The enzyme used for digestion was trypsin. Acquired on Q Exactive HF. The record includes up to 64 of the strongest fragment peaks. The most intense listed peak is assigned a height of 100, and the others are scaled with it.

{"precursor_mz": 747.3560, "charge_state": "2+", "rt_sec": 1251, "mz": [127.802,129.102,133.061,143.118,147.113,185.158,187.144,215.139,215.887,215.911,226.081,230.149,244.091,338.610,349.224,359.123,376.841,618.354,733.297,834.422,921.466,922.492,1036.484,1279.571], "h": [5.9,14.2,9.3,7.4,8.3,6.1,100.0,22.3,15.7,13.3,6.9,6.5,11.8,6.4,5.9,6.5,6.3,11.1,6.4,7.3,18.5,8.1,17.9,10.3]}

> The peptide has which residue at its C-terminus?
Lysine, written K.

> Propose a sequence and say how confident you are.
TLDQDSSENQTKK [high, 99%]

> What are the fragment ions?
y1-H2O = 129.102, y1 = 147.113, a2 = 187.144, b2 = 215.139, int(TK) = 230.149, int(DQ) = 244.091, y5 = 618.354, y7 = 834.422, y8 = 921.466, y9 = 1036.484, y11 = 1279.571

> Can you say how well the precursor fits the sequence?
From the calculated m/z, 747.3575, an error of -2.1 ppm follows.

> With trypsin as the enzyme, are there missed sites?
1 missed: after K12.